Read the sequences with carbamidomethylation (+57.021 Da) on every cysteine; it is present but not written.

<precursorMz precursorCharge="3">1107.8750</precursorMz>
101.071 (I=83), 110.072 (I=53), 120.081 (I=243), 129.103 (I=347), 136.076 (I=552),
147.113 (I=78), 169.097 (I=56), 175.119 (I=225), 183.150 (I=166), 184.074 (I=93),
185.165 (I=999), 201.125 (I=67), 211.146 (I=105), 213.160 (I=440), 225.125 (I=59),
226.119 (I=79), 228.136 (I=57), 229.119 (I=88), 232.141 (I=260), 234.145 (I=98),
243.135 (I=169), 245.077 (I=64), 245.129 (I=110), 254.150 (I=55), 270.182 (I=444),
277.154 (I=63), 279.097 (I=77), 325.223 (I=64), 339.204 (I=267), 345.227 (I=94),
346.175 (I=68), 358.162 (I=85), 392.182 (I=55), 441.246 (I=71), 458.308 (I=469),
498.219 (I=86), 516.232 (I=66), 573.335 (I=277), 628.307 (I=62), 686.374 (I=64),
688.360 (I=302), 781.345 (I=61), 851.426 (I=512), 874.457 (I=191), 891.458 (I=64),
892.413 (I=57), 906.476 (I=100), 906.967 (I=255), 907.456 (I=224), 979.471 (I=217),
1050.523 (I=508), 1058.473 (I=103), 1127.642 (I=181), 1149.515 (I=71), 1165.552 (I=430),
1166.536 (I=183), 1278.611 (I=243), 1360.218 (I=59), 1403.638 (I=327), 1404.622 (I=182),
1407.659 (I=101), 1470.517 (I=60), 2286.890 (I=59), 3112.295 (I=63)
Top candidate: VLGTDELFDYLDKYEIELDAQYDDILGR
Confidence: 99%
Mods: none; Monoisotopic mass: 3320.5976 Da; Mass error: +1.7 ppm; Matched intensity: 61%; Cleavages seen: 13 of 27; Protein match: Casein kinase II subunit alpha (cka, Q8TG13); Taxon: Neurospora crassa; Observed mass: 3320.603 Da
Peaks accounted for:
101.071 (I=83) immonium Q, 110.072 (I=53) ?, 120.081 (I=243) immonium F, 129.103 (I=347) ?, 136.076 (I=552) immonium Y,
147.113 (I=78) ?, 169.097 (I=56) ?, 175.119 (I=225) y1, 183.150 (I=166) ?, 184.074 (I=93) ?,
185.165 (I=999) a2, 201.125 (I=67) internal LD-CO, 211.146 (I=105) ?, 213.160 (I=440) b2, 225.125 (I=59) internal EL-H2O,
226.119 (I=79) ?, 228.136 (I=57) ?, 229.119 (I=88) internal LD, 232.141 (I=260) y2, 234.145 (I=98) ?,
243.135 (I=169) internal EL, 245.077 (I=64) internal DE, 245.129 (I=110) ?, 254.150 (I=55) ?, 270.182 (I=444) b3,
277.154 (I=63) internal YL, 279.097 (I=77) internal DY, 325.223 (I=64) ?, 339.204 (I=267) ?, 345.227 (I=94) y3,
346.175 (I=68) ?, 358.162 (I=85) internal DEL, 392.182 (I=55) internal DYL, 441.246 (I=71) ?, 458.308 (I=469) y4,
498.219 (I=86) ?, 516.232 (I=66) ?, 573.335 (I=277) y5, 628.307 (I=62) ?, 686.374 (I=64) ?,
688.360 (I=302) y6, 781.345 (I=61) ?, 851.426 (I=512) y7, 874.457 (I=191) ?, 891.458 (I=64) ?,
892.413 (I=57) b15-H2O(2+), 906.476 (I=100) ?, 906.967 (I=255) ?, 907.456 (I=224) ?, 979.471 (I=217) y8,
1050.523 (I=508) y9, 1058.473 (I=103) ?, 1127.642 (I=181) ?, 1149.515 (I=71) ?, 1165.552 (I=430) y10,
1166.536 (I=183) ?, 1278.611 (I=243) ?, 1360.218 (I=59) ?, 1403.638 (I=327) ?, 1404.622 (I=182) ?,
1407.659 (I=101) y12, 1470.517 (I=60) ?, 2286.890 (I=59) ?, 3112.295 (I=63) ?

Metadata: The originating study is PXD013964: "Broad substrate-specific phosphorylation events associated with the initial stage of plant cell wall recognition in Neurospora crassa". Sample organism: Neurospora crassa. The peptides come from proteins digested with trypsin. Instrument | Q Exactive.